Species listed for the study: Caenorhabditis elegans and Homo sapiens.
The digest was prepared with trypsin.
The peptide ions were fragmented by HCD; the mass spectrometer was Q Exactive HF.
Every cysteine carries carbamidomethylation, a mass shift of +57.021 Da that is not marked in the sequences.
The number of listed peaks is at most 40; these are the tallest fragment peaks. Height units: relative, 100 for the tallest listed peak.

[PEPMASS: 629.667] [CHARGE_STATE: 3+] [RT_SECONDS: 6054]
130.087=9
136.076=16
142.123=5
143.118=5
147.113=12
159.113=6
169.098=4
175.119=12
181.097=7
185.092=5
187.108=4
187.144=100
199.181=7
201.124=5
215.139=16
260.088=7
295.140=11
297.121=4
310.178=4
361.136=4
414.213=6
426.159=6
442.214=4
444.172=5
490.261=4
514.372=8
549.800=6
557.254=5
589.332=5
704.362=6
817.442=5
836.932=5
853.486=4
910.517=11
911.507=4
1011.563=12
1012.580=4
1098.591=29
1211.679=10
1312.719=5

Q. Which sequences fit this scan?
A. TISGDTTLSTGSHDLLIR
Match probability: 0.99

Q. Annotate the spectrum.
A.
ion	m/z
y(1)	175.119
a(2)	187.144
int. IS	201.124
b(2)	215.139
int. SGD	260.088
int. SGDT	361.136
y(4)	514.372
y(10)(2+)	549.800
b(6)-H2O	557.254
y(16)(2+)	836.932
y(7)	853.486
y(8)	910.517
y(9)	1011.563
y(10)	1098.591
y(11)	1211.679
y(12)	1312.719